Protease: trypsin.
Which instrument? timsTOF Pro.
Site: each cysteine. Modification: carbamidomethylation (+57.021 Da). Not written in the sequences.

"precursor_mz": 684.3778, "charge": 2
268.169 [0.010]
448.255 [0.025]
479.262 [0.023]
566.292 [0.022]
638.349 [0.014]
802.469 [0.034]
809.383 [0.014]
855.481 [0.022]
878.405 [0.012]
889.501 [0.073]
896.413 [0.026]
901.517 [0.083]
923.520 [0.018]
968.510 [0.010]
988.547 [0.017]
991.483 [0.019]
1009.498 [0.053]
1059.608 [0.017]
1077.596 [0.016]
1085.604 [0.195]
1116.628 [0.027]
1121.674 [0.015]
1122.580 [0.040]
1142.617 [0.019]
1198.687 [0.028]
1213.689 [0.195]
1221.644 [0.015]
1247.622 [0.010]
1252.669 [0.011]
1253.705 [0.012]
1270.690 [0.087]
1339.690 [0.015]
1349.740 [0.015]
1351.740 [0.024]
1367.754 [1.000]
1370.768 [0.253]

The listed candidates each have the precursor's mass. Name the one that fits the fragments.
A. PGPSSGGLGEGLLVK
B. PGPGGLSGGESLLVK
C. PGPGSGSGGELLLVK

Answer: B
Matched b and y ions per candidate: 7 for A, 12 for B and 8 for C.

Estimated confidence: firm, 99%
Fragment annotation:
  802.47 y8
  889.50 y9
  1059.61 y11
  1116.63 y12
  1213.69 y13
  479.26 b6
  566.29 b7
  809.38 b10
  896.41 b11
  1009.50 b12
  1122.58 b13
  1221.64 b14
  878.41 b11-H2O
  991.48 b12-H2O
  1367.75 p